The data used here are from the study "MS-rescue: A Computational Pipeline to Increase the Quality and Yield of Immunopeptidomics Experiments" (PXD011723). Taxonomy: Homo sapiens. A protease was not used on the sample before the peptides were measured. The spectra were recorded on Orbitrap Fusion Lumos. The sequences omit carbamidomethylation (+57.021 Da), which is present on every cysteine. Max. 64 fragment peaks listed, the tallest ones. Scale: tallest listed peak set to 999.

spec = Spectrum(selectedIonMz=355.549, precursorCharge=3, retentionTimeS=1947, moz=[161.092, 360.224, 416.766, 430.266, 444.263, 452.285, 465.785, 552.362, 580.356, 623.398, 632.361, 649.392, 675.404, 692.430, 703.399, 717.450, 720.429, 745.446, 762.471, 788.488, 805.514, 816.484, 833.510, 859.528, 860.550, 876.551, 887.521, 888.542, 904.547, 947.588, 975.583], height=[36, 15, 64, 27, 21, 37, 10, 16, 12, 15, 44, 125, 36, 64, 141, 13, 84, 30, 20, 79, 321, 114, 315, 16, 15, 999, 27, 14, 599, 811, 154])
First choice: APRAPRALAAA
Estimated confidence: moderate, 80%
Other candidates: PRAPRALAAAA - very low, 20%
The evidence is split between these peptides.
Precursor neutral mass: 1063.625 Da
Ion assignments, taking the likeliest candidate: 161.092 y2 | 444.263 b9-NH3++ | 580.356 internal PRALAA | 632.361 b6-NH3 | 649.392 b6 | 692.430 a7 | 703.399 b7-NH3 | 720.429 b7 | 805.514 a8 | 816.484 b8-NH3 | 833.510 b8 | 876.551 a9 | 887.521 b9-NH3 | 904.547 b9 | 947.588 a10 | 975.583 b10